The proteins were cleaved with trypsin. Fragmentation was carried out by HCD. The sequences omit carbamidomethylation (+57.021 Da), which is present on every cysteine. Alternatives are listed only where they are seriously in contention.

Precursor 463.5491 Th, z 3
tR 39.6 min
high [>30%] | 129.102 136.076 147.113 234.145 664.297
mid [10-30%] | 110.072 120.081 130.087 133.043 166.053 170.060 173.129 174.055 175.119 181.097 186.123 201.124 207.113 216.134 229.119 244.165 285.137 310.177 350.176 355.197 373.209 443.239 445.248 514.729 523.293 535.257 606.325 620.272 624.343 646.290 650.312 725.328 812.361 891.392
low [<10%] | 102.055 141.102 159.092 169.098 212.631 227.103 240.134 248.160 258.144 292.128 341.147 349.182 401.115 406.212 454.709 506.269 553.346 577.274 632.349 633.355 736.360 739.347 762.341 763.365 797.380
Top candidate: NVFHEAASCPEK
Confidence: 99%
Modified residues: only the fixed ones | Formula: C59H89N17O20S | Theoretical neutral mass: 1387.6190 Da | Precursor mass error: +4.6 ppm | Matched intensity: 30% | Bond coverage: 6 of 11 | Measured neutral mass: 1387.625 Da
Fragment annotation:
147.113,y1
373.209,y3
620.272,y5
762.341,y7
891.392,y8
514.729,y9²⁺
129.102,y1-H2O
130.087,y1-NH3
258.144,y2-H2O
355.197,y3-H2O
186.123,a2
102.055,imm(E)
110.072,imm(H)
120.081,imm(F)
133.043,imm(C(cam))